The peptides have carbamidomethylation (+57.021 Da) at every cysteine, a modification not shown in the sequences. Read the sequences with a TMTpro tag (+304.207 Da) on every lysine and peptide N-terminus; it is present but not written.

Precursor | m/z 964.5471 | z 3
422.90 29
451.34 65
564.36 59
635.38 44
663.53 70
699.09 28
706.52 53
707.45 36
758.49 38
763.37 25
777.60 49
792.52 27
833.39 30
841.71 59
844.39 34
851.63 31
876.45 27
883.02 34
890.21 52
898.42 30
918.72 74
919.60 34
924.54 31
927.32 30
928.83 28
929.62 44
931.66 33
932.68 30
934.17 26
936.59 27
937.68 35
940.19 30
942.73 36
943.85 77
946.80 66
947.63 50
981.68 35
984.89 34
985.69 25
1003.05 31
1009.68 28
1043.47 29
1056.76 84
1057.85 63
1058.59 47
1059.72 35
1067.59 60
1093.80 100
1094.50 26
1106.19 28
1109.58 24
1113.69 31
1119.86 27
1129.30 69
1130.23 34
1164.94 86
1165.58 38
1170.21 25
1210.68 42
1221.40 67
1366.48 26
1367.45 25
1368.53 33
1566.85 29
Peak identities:
m/z 451.34: y1+
m/z 564.36: y2+
m/z 635.38: y3+
m/z 706.52: y4+
m/z 777.60: y5+
m/z 924.54: y6+
m/z 981.68: y7+
m/z 1109.58: y8+
m/z 1566.85: y13+
m/z 890.21: y15++
m/z 918.72: y16++
m/z 844.39: b5+
m/z 422.90: b5++
m/z 1056.76: b7+
m/z 1113.69: b8+
m/z 663.53: b10++
m/z 699.09: b11++
m/z 984.89: b17++
m/z 1093.80: b19++
m/z 1129.30: b20++
m/z 1164.94: b21++
m/z 1221.40: b22++
m/z 841.71: y14++ or b14++
m/z 1210.68: y9+ or b9+
m/z 1057.85: b7+ iso1
Match: VVGFHVLGPN[Deamidated]AGEVTQGFAAALK (fairly confident, 90%)
Chemical formula: C121[13C]14H213N29[15N]4O36; Theoretical neutral mass: 2890.6202 Da; Precursor mass error: -0.3 ppm; Explained intensity: 49%; Bonds covered: 13 of 22; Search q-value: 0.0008; From protein: Thioredoxin reductase 1, cytoplasmic (TXNRD1, Q16881); Location: 585-607

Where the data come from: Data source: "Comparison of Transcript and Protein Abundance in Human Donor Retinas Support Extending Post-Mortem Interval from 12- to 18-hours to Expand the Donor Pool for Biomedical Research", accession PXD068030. The specimen is from Homo sapiens. Sample conditions: material: retina (macular punch inferior to fovea); mixed in multiplex: post-mortem interval 12 h and 18 h, 7 donors; fraction: high pH fraction 33% acetonitrile. Proteins were digested with trypsin. For these measurements the instrument was Orbitrap Eclipse and fragmentation was done by CID. Fragment m/z values are accurate only to about 0.5.